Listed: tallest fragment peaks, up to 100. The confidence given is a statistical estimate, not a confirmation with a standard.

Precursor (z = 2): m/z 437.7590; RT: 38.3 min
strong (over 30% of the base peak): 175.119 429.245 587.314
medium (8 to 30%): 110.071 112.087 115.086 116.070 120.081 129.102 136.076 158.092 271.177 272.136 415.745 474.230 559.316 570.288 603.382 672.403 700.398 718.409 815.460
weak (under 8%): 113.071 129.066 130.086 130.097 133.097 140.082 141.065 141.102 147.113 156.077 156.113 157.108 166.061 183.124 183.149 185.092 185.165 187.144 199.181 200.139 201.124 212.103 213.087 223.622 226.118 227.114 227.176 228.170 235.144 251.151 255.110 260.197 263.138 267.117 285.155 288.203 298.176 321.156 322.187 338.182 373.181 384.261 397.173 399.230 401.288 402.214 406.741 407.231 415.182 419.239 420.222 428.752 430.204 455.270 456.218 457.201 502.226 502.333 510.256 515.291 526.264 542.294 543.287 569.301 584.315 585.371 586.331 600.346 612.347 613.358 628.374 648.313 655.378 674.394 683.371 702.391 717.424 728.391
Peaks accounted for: 175.119: y1 +R, 288.203: y2 +L, 401.288: y3 +L, 502.333: y4 +T, 603.382: y5 +T, 718.409: y6 +D, 272.136: b2 +RD, 373.181: b3 +T, 474.230: b4 +T, 587.314: b5 +L, 700.398: b6 +L, 157.108: y1-H2O, 158.092: y1-NH3, 271.177: y2-NH3, 384.261: y3-NH3, 585.371: y5-H2O, 255.110: b2-NH3, 456.218: b4-H2O, 457.201: b4-NH3, 569.301: b5-H2O, 570.288: b5-NH3, 285.155: b5-H2O^2+, 683.371: b6-NH3, 559.316: a5, 672.403: a6, 428.752: precursor-H2O^2+, 429.245: precursor-NH3^2+, 199.181: int LL-CO, 227.176: int LL, 112.087: immonium R-NH3
Shortlist:
- RDTTLLR (almost certain)
Calculated monoisotopic mass: 873.5032 Da
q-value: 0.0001
Measured neutral mass: 873.503 Da

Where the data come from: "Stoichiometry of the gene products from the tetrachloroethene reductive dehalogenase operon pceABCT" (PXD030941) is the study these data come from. Taxonomy: Dehalobacter restrictus. Digestion of the proteins employed trypsin. Instrument = Orbitrap Exploris 480; fragmentation = HCD.